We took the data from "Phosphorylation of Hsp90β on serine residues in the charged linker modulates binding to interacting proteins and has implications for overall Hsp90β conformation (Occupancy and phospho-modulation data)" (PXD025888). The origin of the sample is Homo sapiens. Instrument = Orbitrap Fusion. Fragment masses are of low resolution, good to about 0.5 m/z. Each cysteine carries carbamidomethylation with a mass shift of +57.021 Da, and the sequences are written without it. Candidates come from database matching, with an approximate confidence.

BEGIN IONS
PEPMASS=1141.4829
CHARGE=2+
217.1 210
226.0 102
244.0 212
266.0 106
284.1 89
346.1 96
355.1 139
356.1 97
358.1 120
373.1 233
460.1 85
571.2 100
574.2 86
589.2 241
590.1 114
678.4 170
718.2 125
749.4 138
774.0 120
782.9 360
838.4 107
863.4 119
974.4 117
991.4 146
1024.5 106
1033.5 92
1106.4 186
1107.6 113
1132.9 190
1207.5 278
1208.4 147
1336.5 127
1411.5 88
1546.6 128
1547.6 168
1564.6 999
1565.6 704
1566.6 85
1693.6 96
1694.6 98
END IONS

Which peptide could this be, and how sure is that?
SEENEEPMETDQNAK[Label:13C(6)15N(2)]EEEK[Label:13C(6)15N(2)]
Confidence in the match: 99%

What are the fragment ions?
b2 (217.1), y2-18 (266.0), y2 (284.1), b3 (346.1), b4 (460.1), b5-18 (571.2), b5 (589.2), b5 iso1 (590.1), y5 (678.4), b6 (718.2), y6 (749.4), y13-18^2 (774.0), y13^2 (782.9), y14-18^2 (838.4), y7 (863.4), y8-17 (974.4), y8 (991.4), y17-18^2 (1024.5), y17^2 (1033.5), y9 (1106.4), y9 iso1 (1107.6), y10 (1207.5), y10 iso1 (1208.4), y11 (1336.5), y13-18 (1546.6), y13-17 (1547.6), y13 (1564.6), y13 iso1 (1565.6), y14 (1693.6), y14 iso1 (1694.6)

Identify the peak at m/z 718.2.
m/z 718.2 = b6; the first 6 residues (SEENEE), charge 1+.

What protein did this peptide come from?
Heat shock 70 kDa protein 4 (HSPA4, P34932), residues 503 to 521.

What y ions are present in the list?
y2, y5, y6, y7, y8, y9, y10, y11, y13, y14 and y17.